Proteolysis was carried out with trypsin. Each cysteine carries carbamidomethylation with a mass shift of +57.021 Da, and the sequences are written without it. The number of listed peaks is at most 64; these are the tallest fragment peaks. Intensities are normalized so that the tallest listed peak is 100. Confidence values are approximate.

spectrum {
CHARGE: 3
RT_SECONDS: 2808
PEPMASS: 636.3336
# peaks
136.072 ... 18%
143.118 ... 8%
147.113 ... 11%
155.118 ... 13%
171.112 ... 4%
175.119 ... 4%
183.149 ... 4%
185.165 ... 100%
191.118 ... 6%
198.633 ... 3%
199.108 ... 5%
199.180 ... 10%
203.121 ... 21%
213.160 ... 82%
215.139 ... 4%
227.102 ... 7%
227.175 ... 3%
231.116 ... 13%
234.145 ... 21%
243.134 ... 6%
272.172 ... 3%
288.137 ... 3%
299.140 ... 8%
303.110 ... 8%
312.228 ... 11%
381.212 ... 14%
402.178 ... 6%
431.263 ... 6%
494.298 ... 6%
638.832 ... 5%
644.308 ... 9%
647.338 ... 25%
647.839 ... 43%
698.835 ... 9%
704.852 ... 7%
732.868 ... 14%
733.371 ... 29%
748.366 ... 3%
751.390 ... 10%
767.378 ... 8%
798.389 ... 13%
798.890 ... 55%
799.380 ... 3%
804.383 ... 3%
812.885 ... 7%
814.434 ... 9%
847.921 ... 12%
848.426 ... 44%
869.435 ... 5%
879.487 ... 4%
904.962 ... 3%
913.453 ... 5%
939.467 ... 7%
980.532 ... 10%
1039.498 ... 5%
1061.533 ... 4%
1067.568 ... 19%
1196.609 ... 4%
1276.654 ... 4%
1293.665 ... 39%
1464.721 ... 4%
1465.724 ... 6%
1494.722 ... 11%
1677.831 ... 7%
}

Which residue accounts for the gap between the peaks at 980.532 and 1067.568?
The residue mass of serine (S) is 87.032, which matches the gap of 87.036.

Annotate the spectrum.
y1	147.113
y2	234.145
y3	381.212
y4	494.298
y6	751.390
y7	879.487
y8	980.532
y9	1067.568
y10	1196.609
y11	1293.665
y11(2+)	647.338
y13	1464.721
y13(2+)	732.868
y14(2+)	798.389
y15(2+)	847.921
b2	213.160
b3	312.228
y11-NH3	1276.654
y11-NH3(2+)	638.832
y15-NH3	1677.831
b13-NH3(2+)	698.835
a2	185.165
int PE-CO	199.108
int VM-CO	203.121
int EL-CO	215.139
int PE	227.102
int VM	231.116
int EL	243.134
int VMG	288.137
int MGN	303.110
int VMGN	402.178
y13 isotope	1465.724

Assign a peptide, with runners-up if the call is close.
1. VLVMGNPESTKQELFSK (0.99)

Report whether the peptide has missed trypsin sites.
It contains 1, located after K11.

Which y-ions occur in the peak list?
y1, y2, y3, y4, y6, y7, y8, y9, y10, y11, y13, y14 and y15.

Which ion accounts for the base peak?
The ion a2 gives the peak at m/z 185.165; it corresponds to the first 2 residues (VL), charge 1+, minus CO.